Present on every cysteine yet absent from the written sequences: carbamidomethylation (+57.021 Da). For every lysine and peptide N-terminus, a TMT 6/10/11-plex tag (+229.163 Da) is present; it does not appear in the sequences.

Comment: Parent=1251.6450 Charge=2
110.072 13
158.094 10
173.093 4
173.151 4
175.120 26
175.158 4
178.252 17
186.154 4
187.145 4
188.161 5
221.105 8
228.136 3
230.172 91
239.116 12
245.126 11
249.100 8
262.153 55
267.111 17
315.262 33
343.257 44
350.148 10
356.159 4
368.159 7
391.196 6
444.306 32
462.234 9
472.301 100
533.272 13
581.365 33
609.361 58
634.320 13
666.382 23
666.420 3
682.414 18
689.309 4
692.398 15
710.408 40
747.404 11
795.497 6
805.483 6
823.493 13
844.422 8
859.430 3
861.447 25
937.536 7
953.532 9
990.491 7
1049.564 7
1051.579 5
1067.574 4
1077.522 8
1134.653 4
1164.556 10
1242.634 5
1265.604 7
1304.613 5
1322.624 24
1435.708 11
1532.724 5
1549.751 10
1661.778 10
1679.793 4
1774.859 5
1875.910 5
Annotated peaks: none
First choice: unidentified
Neutral mass: 2501.275 Da

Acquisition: Derived from Desulfitobacterium hafniense DCB-2. Enzyme used for proteolysis: trypsin. MS2 spectra: HCD, acquired on Orbitrap Fusion Lumos.